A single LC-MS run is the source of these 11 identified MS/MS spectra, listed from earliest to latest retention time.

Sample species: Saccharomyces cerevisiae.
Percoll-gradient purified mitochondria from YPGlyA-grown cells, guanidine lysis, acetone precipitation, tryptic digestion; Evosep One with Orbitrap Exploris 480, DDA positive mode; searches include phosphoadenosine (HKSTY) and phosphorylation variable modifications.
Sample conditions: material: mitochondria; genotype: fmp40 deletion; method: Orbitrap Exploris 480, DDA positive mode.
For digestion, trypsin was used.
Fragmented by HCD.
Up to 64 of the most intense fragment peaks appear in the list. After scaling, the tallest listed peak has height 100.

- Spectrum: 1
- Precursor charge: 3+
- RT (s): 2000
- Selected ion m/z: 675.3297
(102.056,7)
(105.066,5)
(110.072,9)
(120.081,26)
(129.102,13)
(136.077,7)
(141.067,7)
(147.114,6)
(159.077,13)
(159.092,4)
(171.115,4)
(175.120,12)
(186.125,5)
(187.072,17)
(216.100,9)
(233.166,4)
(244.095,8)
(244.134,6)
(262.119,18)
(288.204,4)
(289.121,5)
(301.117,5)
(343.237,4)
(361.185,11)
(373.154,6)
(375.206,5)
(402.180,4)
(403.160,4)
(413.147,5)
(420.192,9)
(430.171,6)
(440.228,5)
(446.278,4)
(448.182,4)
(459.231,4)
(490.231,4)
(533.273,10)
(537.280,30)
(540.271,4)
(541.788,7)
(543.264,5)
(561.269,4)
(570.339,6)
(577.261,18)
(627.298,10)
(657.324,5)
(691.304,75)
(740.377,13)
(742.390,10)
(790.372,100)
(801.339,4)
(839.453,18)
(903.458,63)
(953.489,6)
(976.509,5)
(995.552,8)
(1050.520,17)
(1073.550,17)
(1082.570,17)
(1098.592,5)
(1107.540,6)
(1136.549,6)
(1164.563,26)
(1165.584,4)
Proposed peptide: DGNEFM[+15.9949]LKPPHGDGLPQR (90%)
Peaks accounted for:
175.120: y1
570.339: y5
742.390: y7
440.228: y8^2+
976.509: y9
1073.550: y10
537.280: y10^2+
102.056: imm E
110.072: imm H
120.081: imm F

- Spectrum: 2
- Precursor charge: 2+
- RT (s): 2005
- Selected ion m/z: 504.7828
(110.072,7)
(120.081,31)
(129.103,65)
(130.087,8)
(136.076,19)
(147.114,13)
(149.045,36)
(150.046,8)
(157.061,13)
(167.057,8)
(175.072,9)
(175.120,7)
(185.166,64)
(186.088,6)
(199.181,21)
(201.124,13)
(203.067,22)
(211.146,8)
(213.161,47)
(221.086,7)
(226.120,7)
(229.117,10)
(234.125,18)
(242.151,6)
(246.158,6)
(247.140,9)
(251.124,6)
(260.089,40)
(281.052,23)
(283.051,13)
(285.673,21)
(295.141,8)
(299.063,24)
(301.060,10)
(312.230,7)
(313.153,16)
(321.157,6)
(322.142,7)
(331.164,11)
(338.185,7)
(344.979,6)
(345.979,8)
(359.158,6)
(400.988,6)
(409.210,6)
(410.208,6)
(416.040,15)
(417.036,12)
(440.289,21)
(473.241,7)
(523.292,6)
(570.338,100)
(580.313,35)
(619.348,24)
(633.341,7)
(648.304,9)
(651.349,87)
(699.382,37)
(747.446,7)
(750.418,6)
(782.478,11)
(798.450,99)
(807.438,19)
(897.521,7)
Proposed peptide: NFKPLFDK (90%)
Peaks accounted for:
147.114: y1
409.210: y3
619.348: y5
747.446: y6
129.103: y1-H2O
130.087: y1-NH3
234.125: a2
120.081: imm F

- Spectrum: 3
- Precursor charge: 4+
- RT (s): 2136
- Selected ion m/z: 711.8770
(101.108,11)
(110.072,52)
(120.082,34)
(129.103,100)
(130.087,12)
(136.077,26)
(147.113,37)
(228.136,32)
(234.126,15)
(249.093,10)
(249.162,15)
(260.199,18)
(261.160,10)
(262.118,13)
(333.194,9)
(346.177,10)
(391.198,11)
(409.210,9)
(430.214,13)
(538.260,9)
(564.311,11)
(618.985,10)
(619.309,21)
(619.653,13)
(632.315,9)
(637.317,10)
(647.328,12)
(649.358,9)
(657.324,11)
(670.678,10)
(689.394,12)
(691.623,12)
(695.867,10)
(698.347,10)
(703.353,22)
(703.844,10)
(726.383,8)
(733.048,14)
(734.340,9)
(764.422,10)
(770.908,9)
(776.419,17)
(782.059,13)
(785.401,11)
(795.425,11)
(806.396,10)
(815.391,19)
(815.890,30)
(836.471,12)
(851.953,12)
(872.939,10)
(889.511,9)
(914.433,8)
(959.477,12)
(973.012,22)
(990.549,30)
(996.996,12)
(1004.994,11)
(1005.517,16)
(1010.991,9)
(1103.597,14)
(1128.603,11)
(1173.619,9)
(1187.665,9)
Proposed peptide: KINFSVFPGHQGGPHNHTIGAM[+15.9949]AVALK (90%)
Peaks accounted for:
147.113: y1
260.199: y2
776.419: y8
889.511: y9
795.425: y16^2+
1004.994: y20^2+
689.394: b6
836.471: b7
990.549: b9
564.311: b10^2+
618.985: b17^3+
733.048: b21^3+
782.059: b22^3+
129.103: y1-H2O
130.087: y1-NH3
973.012: y20-CH4SO^2+
101.108: a1
110.072: imm H
120.082: imm F

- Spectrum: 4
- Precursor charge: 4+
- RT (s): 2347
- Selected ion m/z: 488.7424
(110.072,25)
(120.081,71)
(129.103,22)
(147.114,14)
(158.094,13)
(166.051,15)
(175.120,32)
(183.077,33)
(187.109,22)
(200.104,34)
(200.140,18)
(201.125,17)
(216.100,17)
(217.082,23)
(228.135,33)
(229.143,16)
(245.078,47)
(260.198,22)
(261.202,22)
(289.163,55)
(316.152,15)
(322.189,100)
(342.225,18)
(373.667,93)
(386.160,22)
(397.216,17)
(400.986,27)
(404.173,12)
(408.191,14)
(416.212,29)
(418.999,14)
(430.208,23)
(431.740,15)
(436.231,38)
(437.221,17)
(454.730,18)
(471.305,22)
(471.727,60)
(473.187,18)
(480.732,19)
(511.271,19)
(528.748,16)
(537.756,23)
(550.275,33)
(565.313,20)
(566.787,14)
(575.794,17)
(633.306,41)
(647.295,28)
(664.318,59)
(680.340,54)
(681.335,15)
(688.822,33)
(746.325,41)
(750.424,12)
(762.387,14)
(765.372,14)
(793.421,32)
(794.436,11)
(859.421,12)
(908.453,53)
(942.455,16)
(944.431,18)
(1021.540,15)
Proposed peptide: HEHLNDITNLTNNFGGR (99%)
Peaks accounted for:
175.120: y1
289.163: y3
436.231: y4
550.275: y5
664.318: y6
765.372: y7
404.173: b3
316.152: b5^2+
746.325: b6
373.667: b6^2+
859.421: b7
430.208: b7^2+
480.732: b8^2+
537.756: b9^2+
158.094: y1-NH3
647.295: y6-NH3
386.160: b3-H2O
942.455: b8-H2O
471.727: b8-H2O^2+
528.748: b9-H2O^2+
200.140: internal LN-CO
216.100: internal TN
228.135: internal LN
110.072: imm H
120.081: imm F
Probable second peptide in the scan: AQDELDIDKDFR, 3+, precursor 488.91. Ions: b2 200.104, y2 322.189, y4 565.313, y5 680.340, y6 793.421, y7 908.453, y8 1021.540

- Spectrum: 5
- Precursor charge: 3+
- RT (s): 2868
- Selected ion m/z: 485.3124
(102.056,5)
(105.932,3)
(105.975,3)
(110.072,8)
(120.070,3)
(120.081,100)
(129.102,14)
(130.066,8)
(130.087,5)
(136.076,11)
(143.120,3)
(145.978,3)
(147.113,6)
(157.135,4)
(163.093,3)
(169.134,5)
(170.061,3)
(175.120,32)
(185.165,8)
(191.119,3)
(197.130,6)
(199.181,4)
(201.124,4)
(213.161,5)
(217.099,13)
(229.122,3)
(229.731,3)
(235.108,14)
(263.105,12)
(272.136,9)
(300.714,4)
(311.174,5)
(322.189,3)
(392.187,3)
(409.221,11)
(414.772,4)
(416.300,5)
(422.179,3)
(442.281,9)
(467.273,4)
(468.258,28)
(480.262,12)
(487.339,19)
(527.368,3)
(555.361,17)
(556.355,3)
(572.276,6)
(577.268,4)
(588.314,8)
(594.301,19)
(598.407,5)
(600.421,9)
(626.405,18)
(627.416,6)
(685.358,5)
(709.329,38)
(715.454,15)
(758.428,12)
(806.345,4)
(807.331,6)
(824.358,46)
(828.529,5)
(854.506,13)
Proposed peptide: RIATIALDIALKR (99%)
Peaks accounted for:
175.120: y1
416.300: y3
487.339: y4
600.421: y5
300.714: y5^2+
715.454: y6
828.529: y7
414.772: y7^2+
442.281: b4
555.361: b5
626.405: b6
854.506: b8
527.368: a5
598.407: a6

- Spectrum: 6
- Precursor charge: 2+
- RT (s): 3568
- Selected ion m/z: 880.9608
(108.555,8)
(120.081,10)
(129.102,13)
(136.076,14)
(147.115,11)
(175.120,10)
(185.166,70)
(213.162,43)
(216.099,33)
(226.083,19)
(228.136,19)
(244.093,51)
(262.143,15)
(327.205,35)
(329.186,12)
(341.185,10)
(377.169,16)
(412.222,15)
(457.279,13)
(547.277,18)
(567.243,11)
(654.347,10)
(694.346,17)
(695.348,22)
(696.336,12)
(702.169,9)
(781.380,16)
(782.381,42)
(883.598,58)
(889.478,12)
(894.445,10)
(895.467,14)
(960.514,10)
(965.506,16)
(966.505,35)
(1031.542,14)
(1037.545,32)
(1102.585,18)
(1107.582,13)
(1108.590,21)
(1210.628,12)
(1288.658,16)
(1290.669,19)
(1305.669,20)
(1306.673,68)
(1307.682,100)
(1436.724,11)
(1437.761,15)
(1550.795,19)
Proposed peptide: VINEPTAAALSFGIDDK (99%)
Peaks accounted for:
147.115: y1
262.143: y2
377.169: y3
547.277: y5
694.346: y6
781.380: y7
894.445: y8
965.506: y9
1107.582: y11
1305.669: y13
213.162: b2
327.205: b3
654.347: b6
129.102: y1-H2O
1288.658: y13-NH3
185.166: a2
341.185: internal PTAA
412.222: internal PTAAA
120.081: imm F

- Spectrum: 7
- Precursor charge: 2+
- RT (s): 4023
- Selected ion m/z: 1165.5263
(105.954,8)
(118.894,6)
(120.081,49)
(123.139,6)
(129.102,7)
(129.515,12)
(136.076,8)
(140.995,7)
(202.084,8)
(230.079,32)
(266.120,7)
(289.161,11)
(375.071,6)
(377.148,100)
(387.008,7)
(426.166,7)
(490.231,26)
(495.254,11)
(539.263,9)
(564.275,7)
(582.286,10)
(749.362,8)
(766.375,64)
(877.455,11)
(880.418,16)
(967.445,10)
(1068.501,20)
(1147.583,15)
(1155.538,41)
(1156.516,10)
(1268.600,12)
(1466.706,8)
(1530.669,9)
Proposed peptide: NDFIYFDM[+15.9949]LSTSNPSSSNFK (99%)
Peaks accounted for:
495.254: y4
582.286: y5
766.375: y7
880.418: y8
967.445: y9
1068.501: y10
1155.538: y11
1268.600: y12
1530.669: y14
230.079: b2
377.148: b3
490.231: b4
129.102: y1-H2O
564.275: y5-H2O
202.084: a2
1156.516: p-H2O^2+
426.166: internal YFD
120.081: imm F
136.076: imm Y

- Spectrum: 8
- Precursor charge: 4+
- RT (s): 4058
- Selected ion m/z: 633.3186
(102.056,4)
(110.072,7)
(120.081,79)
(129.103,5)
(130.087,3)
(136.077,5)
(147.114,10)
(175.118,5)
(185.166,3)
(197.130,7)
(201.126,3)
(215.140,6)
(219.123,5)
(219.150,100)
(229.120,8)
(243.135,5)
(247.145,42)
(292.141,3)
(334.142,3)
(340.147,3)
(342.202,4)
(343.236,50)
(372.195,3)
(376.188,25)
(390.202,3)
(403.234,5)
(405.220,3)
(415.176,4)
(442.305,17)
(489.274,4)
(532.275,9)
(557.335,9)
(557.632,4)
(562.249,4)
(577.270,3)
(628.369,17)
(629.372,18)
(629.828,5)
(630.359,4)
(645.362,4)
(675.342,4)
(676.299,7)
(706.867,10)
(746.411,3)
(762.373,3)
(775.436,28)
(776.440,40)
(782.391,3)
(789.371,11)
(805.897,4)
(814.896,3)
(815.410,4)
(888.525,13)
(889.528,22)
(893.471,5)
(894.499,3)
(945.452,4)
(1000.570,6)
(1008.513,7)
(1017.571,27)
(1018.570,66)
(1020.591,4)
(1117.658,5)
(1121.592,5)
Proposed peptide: NYHFNLIDTPGHIDFTIEVER (99%)
Peaks accounted for:
175.118: y1
403.234: y3
532.275: y4
645.362: y5
746.411: y6
893.471: y7
1008.513: y8
1121.592: y9
629.828: y10^2+
706.867: y12^2+
814.896: y14^2+
415.176: b3
562.249: b4
676.299: b5
789.371: b6
805.897: y14-H2O^2+
292.141: internal PGH
102.056: imm E
110.072: imm H
120.081: imm F
136.077: imm Y
Probable second peptide in the scan: FVELFADVPVK, 2+, precursor 632.36. Ions: y1 147.114, b2 247.145, y3 343.236, b3 376.188, y4 442.305, b4 489.274, y5 557.335, y6 628.369, y7 775.436, y8 888.525, y9 1017.571

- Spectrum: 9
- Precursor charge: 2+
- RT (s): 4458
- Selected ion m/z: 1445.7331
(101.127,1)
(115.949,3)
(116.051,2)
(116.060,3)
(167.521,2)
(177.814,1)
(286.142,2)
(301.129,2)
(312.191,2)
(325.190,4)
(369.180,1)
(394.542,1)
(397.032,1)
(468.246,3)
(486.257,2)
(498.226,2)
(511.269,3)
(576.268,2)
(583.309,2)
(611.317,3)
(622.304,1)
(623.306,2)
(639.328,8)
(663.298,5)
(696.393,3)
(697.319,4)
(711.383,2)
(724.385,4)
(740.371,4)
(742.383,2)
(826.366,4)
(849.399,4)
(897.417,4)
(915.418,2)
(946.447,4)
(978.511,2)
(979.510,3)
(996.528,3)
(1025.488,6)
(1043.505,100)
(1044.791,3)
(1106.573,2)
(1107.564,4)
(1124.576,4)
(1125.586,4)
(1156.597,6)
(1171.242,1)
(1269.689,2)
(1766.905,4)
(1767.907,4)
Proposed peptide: EGVVTPINWQPADDVIIPPSVSNDEAK (99%)
Peaks accounted for:
576.268: y5
663.298: y6
849.399: y8
946.447: y9
1043.505: y10
1156.597: y11
1269.689: y12
742.383: y14^2+
1766.905: y17
286.142: b3
486.257: b5
583.309: b6
696.393: b7
996.528: b9
1124.576: b10
1025.488: y10-H2O
468.246: b5-H2O
978.511: b9-H2O
1106.573: b10-H2O
1107.564: b10-NH3
301.129: internal NW
312.191: internal TPI
325.190: internal PIN
498.226: internal PADDV
511.269: internal PINW
639.328: internal PINWQ
1125.586: b10 M+1
1767.907: y17 M+1

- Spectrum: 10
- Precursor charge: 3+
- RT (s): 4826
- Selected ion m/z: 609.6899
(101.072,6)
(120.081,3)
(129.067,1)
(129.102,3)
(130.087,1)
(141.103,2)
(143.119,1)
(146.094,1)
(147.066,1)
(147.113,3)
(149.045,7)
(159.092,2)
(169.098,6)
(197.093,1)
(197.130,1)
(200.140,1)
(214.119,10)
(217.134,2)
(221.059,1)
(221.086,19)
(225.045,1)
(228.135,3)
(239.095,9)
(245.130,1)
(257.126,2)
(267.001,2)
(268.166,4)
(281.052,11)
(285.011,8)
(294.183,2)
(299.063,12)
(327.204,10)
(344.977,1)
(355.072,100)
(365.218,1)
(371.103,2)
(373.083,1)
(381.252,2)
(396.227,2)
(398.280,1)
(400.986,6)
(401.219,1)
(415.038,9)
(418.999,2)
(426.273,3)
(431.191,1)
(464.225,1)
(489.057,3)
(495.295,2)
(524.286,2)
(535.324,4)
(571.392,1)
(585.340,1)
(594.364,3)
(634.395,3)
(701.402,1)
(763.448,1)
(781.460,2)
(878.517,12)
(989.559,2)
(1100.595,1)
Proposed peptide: VNLVPAVQQPFVGLAFK (99%)
Peaks accounted for:
147.113: y1
294.183: y2
365.218: y3
535.324: y5
268.166: y5^2+
634.395: y6
781.460: y7
878.517: y8
701.402: y13^2+
214.119: b2
327.204: b3
426.273: b4
594.364: b6
129.102: y1-H2O
130.087: y1-NH3
989.559: y9-NH3
197.093: b2-NH3
398.280: a4
381.252: internal LVPA
396.227: internal PAVQ
401.219: internal PFVG
524.286: internal PAVQQ
585.340: internal PFVGLA
101.072: imm Q
120.081: imm F

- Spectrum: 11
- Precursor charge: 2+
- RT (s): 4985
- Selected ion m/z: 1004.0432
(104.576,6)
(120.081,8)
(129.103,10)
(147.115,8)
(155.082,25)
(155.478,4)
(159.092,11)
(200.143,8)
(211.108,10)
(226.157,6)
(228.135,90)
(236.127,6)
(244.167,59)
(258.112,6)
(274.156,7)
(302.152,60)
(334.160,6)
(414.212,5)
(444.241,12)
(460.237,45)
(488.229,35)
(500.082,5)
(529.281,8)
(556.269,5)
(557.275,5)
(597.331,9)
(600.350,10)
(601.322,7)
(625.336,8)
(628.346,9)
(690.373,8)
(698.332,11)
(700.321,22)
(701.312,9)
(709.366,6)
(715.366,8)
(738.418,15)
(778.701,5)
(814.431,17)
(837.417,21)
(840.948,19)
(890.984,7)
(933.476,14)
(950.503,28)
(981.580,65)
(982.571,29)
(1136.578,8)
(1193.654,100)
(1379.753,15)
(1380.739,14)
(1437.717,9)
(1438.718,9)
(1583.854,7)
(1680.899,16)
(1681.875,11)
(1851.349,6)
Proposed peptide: LNVPGFWPDPATLNQIPK (90%)
Peaks accounted for:
147.115: y1
244.167: y2
981.580: y9
1193.654: y11
597.331: y11^2+
1379.753: y12
690.373: y12^2+
1583.854: y14
1680.899: y15
840.948: y15^2+
228.135: b2
628.346: b6
814.431: b7
129.103: y1-H2O
226.157: y2-H2O
211.108: b2-NH3
200.143: a2
600.350: a6
155.082: internal PG
302.152: internal PGF
334.160: internal FW
488.229: internal PGFW
625.336: internal PATLNQ
120.081: imm F
159.092: imm W